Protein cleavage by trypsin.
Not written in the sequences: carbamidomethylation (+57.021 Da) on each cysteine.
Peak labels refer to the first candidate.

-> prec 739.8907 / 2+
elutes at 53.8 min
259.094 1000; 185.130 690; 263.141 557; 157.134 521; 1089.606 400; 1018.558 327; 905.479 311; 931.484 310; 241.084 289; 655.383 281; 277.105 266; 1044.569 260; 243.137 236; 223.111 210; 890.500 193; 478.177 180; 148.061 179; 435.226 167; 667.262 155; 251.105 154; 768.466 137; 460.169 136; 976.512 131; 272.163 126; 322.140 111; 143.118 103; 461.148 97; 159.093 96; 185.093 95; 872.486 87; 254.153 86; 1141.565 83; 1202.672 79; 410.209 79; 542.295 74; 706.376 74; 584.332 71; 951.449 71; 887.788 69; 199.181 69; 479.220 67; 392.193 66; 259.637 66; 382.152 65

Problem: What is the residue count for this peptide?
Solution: The peptide has 13 residues.

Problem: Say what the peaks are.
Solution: y1 148.061, a2 157.134, b2 185.130, SY-CO internal 223.111, LE internal 243.137, SY internal 251.105, b3-H2O 254.153, y2-H2O 259.094, b3 272.163, y2 277.105, ASY internal 322.140, b4 435.226, SYLD internal 479.220, b8-H2O 872.486, b8 890.500, y8 931.484, b9 1018.558, y9 1044.569, b10 1089.606, b11 1202.672

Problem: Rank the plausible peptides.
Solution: LASYLDKVQALEE (confidence 0.99)